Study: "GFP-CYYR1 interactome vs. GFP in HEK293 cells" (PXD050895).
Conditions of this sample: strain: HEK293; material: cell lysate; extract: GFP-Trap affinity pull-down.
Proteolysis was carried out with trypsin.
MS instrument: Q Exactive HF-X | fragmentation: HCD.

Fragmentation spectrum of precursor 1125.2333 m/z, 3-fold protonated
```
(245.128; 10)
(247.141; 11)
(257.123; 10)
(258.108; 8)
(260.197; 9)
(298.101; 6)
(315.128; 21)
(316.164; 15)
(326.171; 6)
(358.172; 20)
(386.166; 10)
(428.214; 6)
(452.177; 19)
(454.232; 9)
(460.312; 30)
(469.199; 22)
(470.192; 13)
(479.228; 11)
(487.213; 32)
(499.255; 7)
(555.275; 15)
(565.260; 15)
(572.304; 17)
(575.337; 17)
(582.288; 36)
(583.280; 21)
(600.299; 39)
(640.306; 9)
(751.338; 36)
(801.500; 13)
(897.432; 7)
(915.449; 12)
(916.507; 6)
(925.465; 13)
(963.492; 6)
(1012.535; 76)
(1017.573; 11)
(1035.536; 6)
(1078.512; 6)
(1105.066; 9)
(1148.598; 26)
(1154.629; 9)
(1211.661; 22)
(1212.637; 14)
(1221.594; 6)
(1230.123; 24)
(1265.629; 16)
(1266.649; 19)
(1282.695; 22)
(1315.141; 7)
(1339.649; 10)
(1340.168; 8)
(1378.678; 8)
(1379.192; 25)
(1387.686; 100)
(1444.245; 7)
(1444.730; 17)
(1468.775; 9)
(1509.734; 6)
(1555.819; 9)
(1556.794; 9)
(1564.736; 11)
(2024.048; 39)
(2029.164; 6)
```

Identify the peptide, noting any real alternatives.
TAGQELPFAYSGQPGGSGLSSVAGHTDLIDSLLK, very high, 99%

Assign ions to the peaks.
- y28++, 1387.69
- y21++, 1012.54
- b6, 600.30
- y21, 2024.05
- b6-H2O, 582.29
- b5, 487.21
- y4, 460.31
- y24++, 1148.60
- y28-NH3++, 1379.19
- y25++, 1230.12
- b5-H2O, 469.20
- y12, 1282.70
- y11, 1211.66
- internal GQE, 315.13
- b6-NH3, 583.28
- b4, 358.17
- a6, 572.30
- y5, 575.34
- y26++, 1265.63
- internal PFA, 316.16
- b5-NH3, 470.19
- y7, 801.50
- b9, 915.45
- internal PFAY, 479.23
- y9, 1017.57
- internal PF, 245.13
- internal AGQE, 386.17
- internal AGQ, 257.12
- y15, 1555.82
- y23++, 1105.07
- y14, 1468.78
- y2, 260.20
- y10, 1154.63
- internal QE, 258.11
- y28-H2O++, 1378.68
- y29++, 1444.25
- b9-H2O, 897.43
- b10, 1078.51
- internal GQEL, 428.21
- y25-NH3++, 1221.59

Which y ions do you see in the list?
y2, y4, y5, y7, y9, y10, y11, y12, y14, y15, y21, y23, y24, y25, y26, y28 and y29.

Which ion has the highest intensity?
m/z 1387.686 is labelled y28++, which refers to the last 28 residues (PFAYSGQPGGSGLSSVAGHTDLIDSLLK), charge 2+.

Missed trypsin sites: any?
None were missed.

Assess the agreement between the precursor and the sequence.
The calculated value is m/z 1125.2352, and the resulting error is -1.7 ppm.